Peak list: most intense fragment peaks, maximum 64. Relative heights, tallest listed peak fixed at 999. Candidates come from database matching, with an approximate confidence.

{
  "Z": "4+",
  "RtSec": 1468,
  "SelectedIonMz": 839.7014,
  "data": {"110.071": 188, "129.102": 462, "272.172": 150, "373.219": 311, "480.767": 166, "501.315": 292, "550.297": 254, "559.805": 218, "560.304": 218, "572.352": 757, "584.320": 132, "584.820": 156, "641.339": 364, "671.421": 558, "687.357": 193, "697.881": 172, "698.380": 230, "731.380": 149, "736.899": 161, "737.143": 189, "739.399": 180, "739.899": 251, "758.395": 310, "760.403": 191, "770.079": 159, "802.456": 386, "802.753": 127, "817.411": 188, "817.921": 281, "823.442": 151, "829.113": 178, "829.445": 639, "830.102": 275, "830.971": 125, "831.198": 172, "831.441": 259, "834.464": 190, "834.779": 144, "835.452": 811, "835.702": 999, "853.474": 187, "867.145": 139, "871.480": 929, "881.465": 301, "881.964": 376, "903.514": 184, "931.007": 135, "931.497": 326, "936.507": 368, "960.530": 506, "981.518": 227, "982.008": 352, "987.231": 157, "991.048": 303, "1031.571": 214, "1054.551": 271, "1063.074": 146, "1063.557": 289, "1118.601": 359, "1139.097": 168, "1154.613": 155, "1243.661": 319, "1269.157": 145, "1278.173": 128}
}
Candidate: EVLAHHAIPAGANLTVKDGETISAGTMVAKTPR
Reliability: 0.99
Elemental formula: C145H243N43O46S; Theoretical neutral mass: 3354.7718 Da; Error: +1.4 ppm; Protein's organism: Akkermansia muciniphila; Measured neutral mass: 3354.776 Da
Explained peaks: 835.70 precursor-NH3++++ isotope, 871.48 b8, 835.45 precursor-NH3++++, 572.35 y5, 671.42 y6, 960.53 y9, 802.46 y7, 881.96 y17++ isotope, 641.34 b13++, 1118.60 y11, 373.22 y3, 758.40 b7, 881.47 y17++, 501.32 y4, 1054.55 b21-NH3++, 550.30 b5, 739.90 b15-NH3++, 698.38 b14++ isotope, 981.52 y19++, 560.30 y11++ isotope, 559.81 y11++, 1031.57 y10, 687.36 b6, 110.07 H immonium, 817.41 y16++, 853.47 b8-H2O, 903.51 y8, 739.40 b15-H2O++, 829.11 y25+++, 697.88 b14++, 480.77 y9++, 584.82 b12++ isotope, 1154.61 b23-NH3++, 272.17 y2, 731.38 y14++, 1063.07 b21++, 1269.16 b26-NH3++, 931.01 y18++, 584.32 b12++

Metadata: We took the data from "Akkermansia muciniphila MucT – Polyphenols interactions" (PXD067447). The origin of the sample is Akkermansia muciniphila ATCC BAA-835. Recorded for this sample: strain: MucT (ATCC BAA-835); material: cells; medium: basal medium; treatment: vehicle control; time: 12 h. Protein digestion was performed with trypsin. The mass spectrometer used was Orbitrap Exploris 480, with HCD as the fragmentation method.